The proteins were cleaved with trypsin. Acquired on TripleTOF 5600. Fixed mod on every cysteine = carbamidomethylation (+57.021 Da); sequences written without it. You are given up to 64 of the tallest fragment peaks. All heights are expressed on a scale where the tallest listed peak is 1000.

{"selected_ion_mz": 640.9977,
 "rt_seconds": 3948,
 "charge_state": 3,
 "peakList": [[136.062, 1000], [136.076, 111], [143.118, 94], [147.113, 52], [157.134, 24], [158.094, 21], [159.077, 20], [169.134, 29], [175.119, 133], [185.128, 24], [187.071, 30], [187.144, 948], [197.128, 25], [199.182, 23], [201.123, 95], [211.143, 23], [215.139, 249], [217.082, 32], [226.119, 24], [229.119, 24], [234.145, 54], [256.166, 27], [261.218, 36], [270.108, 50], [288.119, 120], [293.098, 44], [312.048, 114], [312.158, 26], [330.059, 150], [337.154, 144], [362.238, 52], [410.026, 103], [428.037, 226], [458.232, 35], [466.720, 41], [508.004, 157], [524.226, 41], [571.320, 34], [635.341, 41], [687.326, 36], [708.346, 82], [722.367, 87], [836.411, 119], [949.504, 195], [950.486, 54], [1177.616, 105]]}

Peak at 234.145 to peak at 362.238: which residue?
The spacing of 128.093 matches lysine (K), whose residue mass is 128.095.

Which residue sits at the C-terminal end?
It is lysine (K).

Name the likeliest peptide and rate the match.
TLADTLEEVLNSSADKSK [very strong]

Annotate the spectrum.
mz,ion
147.113,y1
187.144,a2
197.128,b2-H2O
215.139,b2
234.145,y2
270.108,int ADT-H2O
288.119,int ADT
362.238,y3
635.341,y6
722.367,y7
836.411,y8
949.504,y9
1177.616,y11

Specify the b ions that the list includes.
b2.

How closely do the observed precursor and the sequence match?
The mass error is +1.3 ppm, as the calculated m/z is 640.9969.

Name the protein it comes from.
Membrane protein YqjD (NCTC9617_04667, A0A378FW87), residues 16 to 33; the same sequence is also encoded elsewhere (other genes: 1).